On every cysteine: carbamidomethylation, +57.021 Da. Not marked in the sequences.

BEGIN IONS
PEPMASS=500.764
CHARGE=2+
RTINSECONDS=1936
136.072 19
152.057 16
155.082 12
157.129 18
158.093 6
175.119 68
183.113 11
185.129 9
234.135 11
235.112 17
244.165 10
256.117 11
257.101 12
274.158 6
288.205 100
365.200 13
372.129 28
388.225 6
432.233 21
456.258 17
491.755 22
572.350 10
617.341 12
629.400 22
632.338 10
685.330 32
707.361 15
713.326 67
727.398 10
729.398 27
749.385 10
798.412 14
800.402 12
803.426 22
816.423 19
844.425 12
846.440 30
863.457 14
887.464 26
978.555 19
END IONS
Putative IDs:
#1 HPDIVELR, carrying a sodium ion in place of a proton (+21.982 Da) at an undetermined site, fairly confident, 90%
Taxon: Brucella abortus
What each peak is: y2+ 288.205 | y1+ 175.119 | b6+ 713.326 | a6+ 685.330 | y7-NH3+ 846.440 | b3+ 372.129 | y5+ 629.400 | precursor-H2O++ 491.755 | y7++ 432.233 | y7+ 863.457 | y6-NH3+ 749.385 | y1-NH3+ 158.093

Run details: Source organism: Brucella abortus. Conditions of this sample: strain: 104-M; material: cells. Digestion: trypsin. The peptides were measured on Q Exactive.